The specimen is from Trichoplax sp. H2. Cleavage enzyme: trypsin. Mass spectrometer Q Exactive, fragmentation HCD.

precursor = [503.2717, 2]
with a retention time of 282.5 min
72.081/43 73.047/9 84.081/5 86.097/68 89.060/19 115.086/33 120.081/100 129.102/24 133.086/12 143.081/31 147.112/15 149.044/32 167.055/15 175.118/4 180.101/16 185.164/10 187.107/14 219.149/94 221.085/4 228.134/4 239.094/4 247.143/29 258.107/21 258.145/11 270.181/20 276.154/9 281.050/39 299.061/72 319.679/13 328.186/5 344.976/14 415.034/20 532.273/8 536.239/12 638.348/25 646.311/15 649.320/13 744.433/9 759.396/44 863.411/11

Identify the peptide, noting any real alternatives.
{"FVLNEQQK": "high"}

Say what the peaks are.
[(72.081, "imm(V)"), (84.081, "imm(K-NH3)"), (86.097, "imm(L/I)"), (120.081, "imm(F)"), (129.102, "y1-H2O"), (147.112, "y1"), (219.149, "a2"), (228.134, "internal LN"), (247.143, "b2"), (258.145, "y2-NH3"), (532.273, "y4"), (646.311, "y5"), (759.396, "y6")]
Looks chimeric with: AADVLMEEK [z=2] - b2 143.081, b3 258.107, y2 276.154, y4 536.239, y5 649.320, y7 863.411